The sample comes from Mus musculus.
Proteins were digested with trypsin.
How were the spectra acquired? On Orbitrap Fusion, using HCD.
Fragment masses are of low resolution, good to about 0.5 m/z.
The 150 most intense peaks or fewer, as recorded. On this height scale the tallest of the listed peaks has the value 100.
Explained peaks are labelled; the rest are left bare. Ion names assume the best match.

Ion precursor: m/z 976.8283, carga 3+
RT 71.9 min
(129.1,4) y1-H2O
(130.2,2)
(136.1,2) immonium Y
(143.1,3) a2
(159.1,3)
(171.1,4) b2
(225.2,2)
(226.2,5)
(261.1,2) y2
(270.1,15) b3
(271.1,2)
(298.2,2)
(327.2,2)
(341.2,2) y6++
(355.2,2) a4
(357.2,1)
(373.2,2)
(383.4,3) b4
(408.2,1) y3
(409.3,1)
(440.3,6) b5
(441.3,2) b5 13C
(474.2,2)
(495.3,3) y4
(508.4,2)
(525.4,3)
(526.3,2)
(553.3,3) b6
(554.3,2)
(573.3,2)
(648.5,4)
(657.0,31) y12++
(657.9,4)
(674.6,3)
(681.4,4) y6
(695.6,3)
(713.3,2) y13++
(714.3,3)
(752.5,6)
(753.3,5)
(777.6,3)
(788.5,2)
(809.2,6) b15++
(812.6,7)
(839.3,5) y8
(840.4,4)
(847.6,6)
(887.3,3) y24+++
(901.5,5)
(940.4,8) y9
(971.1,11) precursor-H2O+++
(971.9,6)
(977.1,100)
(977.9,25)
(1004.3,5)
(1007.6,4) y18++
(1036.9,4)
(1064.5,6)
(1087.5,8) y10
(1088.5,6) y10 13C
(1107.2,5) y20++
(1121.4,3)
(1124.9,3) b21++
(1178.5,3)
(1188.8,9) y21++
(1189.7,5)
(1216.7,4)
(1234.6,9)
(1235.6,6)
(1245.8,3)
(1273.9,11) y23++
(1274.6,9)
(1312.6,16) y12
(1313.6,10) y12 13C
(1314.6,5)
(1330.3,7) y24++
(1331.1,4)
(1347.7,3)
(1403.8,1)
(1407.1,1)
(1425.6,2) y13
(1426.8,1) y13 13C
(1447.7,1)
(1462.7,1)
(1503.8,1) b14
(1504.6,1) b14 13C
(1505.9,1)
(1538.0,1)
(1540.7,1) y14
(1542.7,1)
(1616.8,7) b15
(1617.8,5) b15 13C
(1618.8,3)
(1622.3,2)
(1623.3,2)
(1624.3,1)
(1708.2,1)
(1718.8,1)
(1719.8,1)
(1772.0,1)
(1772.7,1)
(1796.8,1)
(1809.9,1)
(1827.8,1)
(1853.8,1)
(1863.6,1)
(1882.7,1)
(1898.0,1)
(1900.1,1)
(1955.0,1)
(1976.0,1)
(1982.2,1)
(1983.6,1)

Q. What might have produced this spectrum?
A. GLVLGIYAKDKDDDLPQFTSAGESFNK
Probability correct: 99%

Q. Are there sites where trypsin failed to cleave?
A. 2 missed: after K9 and K11.

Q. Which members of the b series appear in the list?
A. b2, b3, b4, b5, b6, b14, b15 and b21.